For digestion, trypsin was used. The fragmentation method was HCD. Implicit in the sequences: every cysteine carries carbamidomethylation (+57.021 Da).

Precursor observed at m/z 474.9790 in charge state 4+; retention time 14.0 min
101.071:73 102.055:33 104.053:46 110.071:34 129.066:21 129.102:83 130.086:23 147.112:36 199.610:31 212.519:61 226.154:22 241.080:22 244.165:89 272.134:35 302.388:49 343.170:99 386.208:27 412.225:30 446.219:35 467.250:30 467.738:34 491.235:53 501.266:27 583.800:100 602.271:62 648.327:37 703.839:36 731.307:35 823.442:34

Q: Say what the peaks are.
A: 101.071 (imm(Q)); 102.055 (imm(E)); 104.053 (imm(M)); 110.071 (imm(H)); 129.102 (y1-18); 130.086 (y1-17); 147.112 (y1); 226.154 (y2-18); 244.165 (y2); 272.134 (b2); 343.170 (b3); 386.208 (KGEA internal); 412.225 (y8^2+); 446.219 (y16^4+); 467.250 (y9-18^2+); 467.738 (y9-17^2+); 501.266 (y5); 583.800 (y11^2+); 602.271 (b5); 648.327 (y12^2+); 703.839 (y13-17^2+); 731.307 (b6); 823.442 (y8)

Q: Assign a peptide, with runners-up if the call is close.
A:
1) DRAMQESQQGHKGEAPK (confident, 99%)